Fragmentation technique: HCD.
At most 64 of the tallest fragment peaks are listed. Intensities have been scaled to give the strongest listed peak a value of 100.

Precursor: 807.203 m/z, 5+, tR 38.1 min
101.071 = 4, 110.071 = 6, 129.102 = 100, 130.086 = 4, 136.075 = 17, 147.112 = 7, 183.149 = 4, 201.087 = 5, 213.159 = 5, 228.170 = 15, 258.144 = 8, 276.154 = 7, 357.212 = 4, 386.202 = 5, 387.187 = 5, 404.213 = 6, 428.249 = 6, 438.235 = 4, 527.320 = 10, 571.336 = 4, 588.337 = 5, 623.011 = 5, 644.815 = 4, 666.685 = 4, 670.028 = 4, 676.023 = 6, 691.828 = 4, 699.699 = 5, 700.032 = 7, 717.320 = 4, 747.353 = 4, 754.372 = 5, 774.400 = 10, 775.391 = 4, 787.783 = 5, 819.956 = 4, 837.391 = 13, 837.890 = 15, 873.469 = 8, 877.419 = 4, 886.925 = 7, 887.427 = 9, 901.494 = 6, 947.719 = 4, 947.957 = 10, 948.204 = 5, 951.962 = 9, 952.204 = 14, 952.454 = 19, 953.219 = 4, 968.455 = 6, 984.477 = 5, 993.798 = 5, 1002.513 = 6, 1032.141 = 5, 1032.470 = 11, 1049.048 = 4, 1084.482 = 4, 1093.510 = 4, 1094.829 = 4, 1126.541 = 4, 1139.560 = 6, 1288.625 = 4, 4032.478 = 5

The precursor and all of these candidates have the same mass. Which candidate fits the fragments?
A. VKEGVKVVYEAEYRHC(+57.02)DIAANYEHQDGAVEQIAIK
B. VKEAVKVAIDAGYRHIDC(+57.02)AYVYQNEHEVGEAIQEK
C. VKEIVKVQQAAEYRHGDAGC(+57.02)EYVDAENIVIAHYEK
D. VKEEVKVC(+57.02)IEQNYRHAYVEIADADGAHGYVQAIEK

B

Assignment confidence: high, 99%
Annotated peaks: 147.112 y1 | 276.154 y2 | 404.213 y3 | 588.337 y5 | 774.400 y7 | 873.469 y8 | 1002.513 y9 | 1139.560 y10 | 691.828 y12++ | 837.391 y14++ | 886.925 y15++ | 968.455 y16++ | 993.798 y25+++ | 1032.141 y26+++ | 1093.510 y28+++ | 1126.541 y29+++ | 228.170 b2 | 357.212 b3 | 428.249 b4 | 527.320 b5 | 676.023 b18+++ | 1049.048 b19++ | 699.699 b19+++ | 129.102 y1-H2O | 130.086 y1-NH3 | 258.144 y2-H2O | 386.202 y3-H2O | 387.187 y3-NH3 | 747.353 y13-NH3++ | 101.071 imm(Q) | 110.071 imm(H) | 136.075 imm(Y) | 700.032 b19+++ 13C | 837.890 y14++ 13C | 887.427 y15++ 13C | 1032.470 y26+++ 13C